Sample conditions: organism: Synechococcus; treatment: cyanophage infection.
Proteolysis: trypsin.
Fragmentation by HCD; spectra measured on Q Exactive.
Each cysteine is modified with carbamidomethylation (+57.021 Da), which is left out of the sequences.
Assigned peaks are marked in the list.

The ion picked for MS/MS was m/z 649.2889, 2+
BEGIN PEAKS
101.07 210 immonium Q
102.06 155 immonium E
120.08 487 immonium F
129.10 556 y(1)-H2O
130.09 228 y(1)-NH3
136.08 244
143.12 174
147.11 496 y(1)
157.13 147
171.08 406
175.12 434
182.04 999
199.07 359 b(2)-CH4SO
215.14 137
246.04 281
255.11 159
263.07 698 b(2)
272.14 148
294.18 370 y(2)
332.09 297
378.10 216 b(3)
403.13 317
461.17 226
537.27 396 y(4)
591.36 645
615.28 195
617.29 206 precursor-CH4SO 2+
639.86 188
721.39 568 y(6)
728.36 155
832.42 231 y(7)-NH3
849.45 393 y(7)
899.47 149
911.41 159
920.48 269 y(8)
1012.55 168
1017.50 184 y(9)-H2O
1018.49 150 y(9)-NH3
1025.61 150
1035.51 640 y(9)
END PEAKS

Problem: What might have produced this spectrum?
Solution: DM[Oxidation]S[Formyl]AQALNEFK
Probability correct: 90%

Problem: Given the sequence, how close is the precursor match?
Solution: By calculation the m/z is 649.2901, which means an error of -1.8 ppm.

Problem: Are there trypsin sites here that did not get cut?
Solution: None present.

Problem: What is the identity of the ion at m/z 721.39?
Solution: The ion observed at m/z 721.39 is y(6). It represents the last 6 residues (ALNEFK), charge 1+.

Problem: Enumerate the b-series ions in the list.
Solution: b2 and b3.